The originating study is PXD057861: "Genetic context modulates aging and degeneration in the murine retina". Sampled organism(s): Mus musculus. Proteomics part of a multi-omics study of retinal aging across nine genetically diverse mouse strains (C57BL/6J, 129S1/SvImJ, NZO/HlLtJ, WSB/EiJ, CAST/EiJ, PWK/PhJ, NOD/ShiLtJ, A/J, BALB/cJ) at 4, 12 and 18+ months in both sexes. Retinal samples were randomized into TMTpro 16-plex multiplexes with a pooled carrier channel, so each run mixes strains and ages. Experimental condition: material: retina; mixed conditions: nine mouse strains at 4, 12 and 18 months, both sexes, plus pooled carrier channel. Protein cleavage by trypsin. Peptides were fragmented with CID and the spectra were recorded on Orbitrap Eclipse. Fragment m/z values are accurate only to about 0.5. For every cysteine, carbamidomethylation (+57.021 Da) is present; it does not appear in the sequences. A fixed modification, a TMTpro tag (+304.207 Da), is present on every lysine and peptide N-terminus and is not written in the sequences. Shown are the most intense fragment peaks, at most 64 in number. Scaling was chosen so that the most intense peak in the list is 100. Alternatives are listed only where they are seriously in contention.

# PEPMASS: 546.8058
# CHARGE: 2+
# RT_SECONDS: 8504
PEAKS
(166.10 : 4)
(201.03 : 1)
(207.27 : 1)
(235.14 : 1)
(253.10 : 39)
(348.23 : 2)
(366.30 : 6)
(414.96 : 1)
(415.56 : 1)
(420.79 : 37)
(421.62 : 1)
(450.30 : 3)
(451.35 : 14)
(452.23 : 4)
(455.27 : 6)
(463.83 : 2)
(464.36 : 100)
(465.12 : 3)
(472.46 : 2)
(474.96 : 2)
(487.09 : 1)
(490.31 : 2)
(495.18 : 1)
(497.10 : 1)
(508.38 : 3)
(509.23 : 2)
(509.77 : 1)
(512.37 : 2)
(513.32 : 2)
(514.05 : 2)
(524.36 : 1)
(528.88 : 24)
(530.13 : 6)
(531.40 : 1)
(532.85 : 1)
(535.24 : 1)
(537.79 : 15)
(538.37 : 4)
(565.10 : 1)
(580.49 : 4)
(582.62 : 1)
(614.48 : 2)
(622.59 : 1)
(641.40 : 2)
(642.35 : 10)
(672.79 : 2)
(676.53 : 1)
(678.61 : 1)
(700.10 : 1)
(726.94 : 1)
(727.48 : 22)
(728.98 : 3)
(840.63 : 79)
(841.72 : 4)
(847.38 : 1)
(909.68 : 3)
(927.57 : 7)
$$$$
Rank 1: GFAFISF
How sure: 98%
Modified residues: only the fixed ones | Molecular formula: C49[13C]7H78N8[15N]2O12 | Theoretical neutral mass: 1091.5976 Da | Precursor error: -0.5 ppm | Intensity explained: 41% | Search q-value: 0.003 | Source protein: Eukaryotic translation initiation factor 3 subunit G (Eif3g, Q9Z1D1) | Position in protein: 281-287 | Organism: Mus musculus | Observed mass: 1091.597 Da | Stretches of unproven order: G1-A3
Labelled peaks:
166.10 y1
253.10 y2
366.30 y3
537.79 parent-H2O^2
580.49 b3
727.48 b4
840.63 b5
841.72 b5 13C
909.68 b6-H2O
927.57 b6